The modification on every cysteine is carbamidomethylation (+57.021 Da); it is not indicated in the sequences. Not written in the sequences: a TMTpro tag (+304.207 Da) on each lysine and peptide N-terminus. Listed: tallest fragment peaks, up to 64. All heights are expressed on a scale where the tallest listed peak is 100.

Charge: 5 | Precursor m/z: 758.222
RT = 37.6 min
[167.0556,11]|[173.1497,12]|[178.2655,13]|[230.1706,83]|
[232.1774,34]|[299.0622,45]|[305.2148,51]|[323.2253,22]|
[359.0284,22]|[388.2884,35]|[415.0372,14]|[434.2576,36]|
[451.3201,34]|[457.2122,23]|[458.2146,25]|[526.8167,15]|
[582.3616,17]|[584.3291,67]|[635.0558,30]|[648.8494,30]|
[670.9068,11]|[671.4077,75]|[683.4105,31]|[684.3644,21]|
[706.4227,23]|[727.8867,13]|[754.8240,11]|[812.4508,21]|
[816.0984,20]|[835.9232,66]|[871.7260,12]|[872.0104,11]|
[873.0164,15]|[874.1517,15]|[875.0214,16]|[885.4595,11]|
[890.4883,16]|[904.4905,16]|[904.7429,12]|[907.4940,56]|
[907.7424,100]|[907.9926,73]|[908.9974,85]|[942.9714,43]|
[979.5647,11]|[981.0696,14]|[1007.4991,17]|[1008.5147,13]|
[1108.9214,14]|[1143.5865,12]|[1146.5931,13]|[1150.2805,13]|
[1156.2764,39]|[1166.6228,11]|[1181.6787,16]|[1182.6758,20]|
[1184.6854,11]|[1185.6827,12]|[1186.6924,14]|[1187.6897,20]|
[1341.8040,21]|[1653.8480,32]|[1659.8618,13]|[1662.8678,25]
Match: EGKEDEASTDVDEKPKETMK
Reliability: 0.99
PTMs: only the fixed ones; Chemical formula: C132[13C]35H277N29[15N]10O55S; Explained intensity: 39%; Bonds covered: 15 of 19; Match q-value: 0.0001; Source protein: Monocarboxylate transporter 1 (Slc16a1, P53986); Residues: 454-473; Taxon: Mus musculus; Observed mass: 3786.074 Da; Order not shown by the fragments: G2-E4, T9-D10, P15-K16
Peak identities: 671.4077 y6^2, 584.3291 b5^2, 835.9232 b10^2, 305.2148 intact tag, 942.9714 b12^2, 434.2576 b1, 451.3201 y1, 683.4105 y3, 635.0558 y8^3, 648.8494 b6^2, 706.4227 y10^3, 684.3644 b7^2, 1341.8040 y6, 812.4508 y4, 816.0984 b14^3, 1007.4991 b13^2, 582.3616 y2, 874.1517 y15^3, 526.8167 b4^2, 727.8867 b8^2, 885.4595 b11^2, 754.8240 parent-NH3^5

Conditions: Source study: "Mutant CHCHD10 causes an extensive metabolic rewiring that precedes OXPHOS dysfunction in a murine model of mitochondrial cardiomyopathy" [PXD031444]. Species of origin: Mus musculus. The protease used was trypsin. Instrument used: Orbitrap Fusion Lumos. Fragmentation used: HCD.